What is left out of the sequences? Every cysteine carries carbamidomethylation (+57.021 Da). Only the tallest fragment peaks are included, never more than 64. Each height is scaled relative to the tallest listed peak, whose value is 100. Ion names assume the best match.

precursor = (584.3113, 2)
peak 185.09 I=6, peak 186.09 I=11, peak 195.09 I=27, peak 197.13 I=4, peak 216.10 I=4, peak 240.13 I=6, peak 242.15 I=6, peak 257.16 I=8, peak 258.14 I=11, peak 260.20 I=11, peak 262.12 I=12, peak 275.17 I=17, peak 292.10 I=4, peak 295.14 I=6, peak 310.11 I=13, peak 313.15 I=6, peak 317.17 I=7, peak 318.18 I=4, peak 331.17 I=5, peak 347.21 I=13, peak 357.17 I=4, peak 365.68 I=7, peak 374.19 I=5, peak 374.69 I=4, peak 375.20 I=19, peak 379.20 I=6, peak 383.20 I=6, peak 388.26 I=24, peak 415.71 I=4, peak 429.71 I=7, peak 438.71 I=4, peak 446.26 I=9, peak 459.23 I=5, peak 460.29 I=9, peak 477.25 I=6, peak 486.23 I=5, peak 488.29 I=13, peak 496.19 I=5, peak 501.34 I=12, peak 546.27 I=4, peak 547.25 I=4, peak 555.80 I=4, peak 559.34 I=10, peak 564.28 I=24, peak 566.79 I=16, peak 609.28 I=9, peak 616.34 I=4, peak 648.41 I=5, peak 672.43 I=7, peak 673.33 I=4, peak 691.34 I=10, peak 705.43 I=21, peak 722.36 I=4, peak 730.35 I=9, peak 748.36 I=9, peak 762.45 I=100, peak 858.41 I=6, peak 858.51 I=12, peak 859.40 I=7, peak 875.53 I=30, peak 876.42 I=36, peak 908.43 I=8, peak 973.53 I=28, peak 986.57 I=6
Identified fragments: 260.20 -> y2 | 446.26 -> y4 | 559.34 -> y5 | 672.43 -> y6 | 858.51 -> y7 | 973.53 -> y8 | 555.80 -> y9++ | 195.09 -> b2 | 310.11 -> b3 | 496.19 -> b4 | 609.28 -> b5 | 722.36 -> b6 | 908.43 -> b8 | 292.10 -> b3-H2O
Top hit: GHDWIIGEIK (prob. 99%)
Chemical formula: C54H82N14O15
Calculated monoisotopic mass: 1166.6084 Da
Precursor mass error: -0.3 ppm
Protein: NADH dehydrogenase [ubiquinone] flavoprotein 1, mitochondrial (CTHT_0040970, G0SA46)
Residues: 95-104
Species: Chaetomium thermophilum
Neutral mass: 1166.608 Da
Residues the ladder does not order: G7-E8, I9-K10
Probably mixed in: GQKYSPSQIGGFILQK (3+, m/z 584.32): 186.09 -> b2 | 275.17 -> y2 | 388.26 -> y3 | 477.25 -> b4 | 501.34 -> y4 | 564.28 -> b5 | 648.41 -> y5 | 705.43 -> y6 | 748.36 -> b7 | 762.45 -> y7 | 875.53 -> y8 | 876.42 -> b8

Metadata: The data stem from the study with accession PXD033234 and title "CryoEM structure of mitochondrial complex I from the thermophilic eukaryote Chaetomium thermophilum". Sample from Thermochaetoides thermophila. Sample conditions: material: purified mitochondrial complex I. Proteins were proteolysed with trypsin. The measurements used Orbitrap Fusion Lumos as the mass spectrometer and HCD for fragmentation.